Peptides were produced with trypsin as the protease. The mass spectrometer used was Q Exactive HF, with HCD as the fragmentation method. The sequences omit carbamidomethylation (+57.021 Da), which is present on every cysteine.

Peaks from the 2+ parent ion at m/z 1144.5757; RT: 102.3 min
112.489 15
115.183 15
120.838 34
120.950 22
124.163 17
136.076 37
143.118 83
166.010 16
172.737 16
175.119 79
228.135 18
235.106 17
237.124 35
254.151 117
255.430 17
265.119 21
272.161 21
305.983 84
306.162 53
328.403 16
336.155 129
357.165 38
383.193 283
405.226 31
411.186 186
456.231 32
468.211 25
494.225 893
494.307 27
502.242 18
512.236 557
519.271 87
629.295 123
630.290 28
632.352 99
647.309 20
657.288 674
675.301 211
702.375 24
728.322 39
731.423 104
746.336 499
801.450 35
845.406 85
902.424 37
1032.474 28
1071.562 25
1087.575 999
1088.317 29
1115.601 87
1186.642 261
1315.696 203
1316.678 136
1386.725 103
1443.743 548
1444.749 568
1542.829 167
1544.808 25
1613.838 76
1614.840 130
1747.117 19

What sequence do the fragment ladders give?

In neutral form, the 2+ precursor at m/z 1144.5757 has a mass of 2287.137 Da.

Start at 19.018 (water plus a proton) and follow the y series from the C-terminus:
y1 175.119: +156.101 = R
y2 306.162: +131.043 = M
y3 405.226: +99.064 = V
y4 519.271: +114.045 = N
y5 632.352: +113.081 = L/I
y6 731.423: +99.071 = V
y? 1087.575: +356.152 = unidentified residues
y? 1186.642: +99.067 = V
y? 1315.696: +129.054 = E
y? 1386.725: +71.029 = A
y? 1443.743: +57.018 = G
y? 1542.829: +99.086 = V
What remains between the final y ion and the whole peptide (MH+)? 745.32 = unidentified residues

b series, N-terminal residue first, counted from a proton (1.007):
b? 411.186: +410.179 = unidentified residues
b? 512.236: +101.050 = T
b? 675.301: +163.065 = Y
b? 746.336: +71.035 = A
b? 845.406: +99.070 = V
b? 902.424: +57.018 = G

Partial sequence: (410.179 Da)TYAVGAEV(356.152 Da)VLNVMR. L = Leu or Ile.

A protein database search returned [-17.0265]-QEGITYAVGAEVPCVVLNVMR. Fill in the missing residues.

- [-17.0265]-QEGI: calculated 410.180, observed 410.179
- PC[+57.0215]V: calculated 356.152, observed 356.152
Its calculated mass is 2287.134 Da, and the precursor gives 2287.137.

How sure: 99%
Identified fragments:
* 175.119 = y1+ +R
* 306.162 = y2+ +M
* 405.226 = y3+ +V
* 519.271 = y4+ +N
* 632.352 = y5+ +L
* 731.423 = y6+ +V
* 1087.575 = y9+ +PCV
* 1186.642 = y10+ +V
* 1315.696 = y11+ +E
* 1386.725 = y12+ +A
* 1443.743 = y13+ +G
* 1542.829 = y14+ +V
* 1613.838 = y15+ +A
* 411.186 = b4+
* 512.236 = b5+ +T
* 675.301 = b6+ +Y
* 746.336 = b7+ +A
* 845.406 = b8+ +V
* 902.424 = b9+ +G
* 502.242 = y4-NH3+
* 494.225 = b5-H2O+
* 657.288 = b6-H2O+
* 728.322 = b7-H2O+
* 383.193 = a4+
* 228.135 = internal-LN
* 235.106 = internal-YA
* 237.124 = internal-TY-CO
* 254.151 = internal-GIT-H2O
* 265.119 = internal-TY
* 272.161 = internal-GIT
* 336.155 = internal-TYA
* 456.231 = internal-VPCV
* 136.076 = immonium Y
* 1444.749 = y13+ 13C
* 1614.840 = y15+ 13C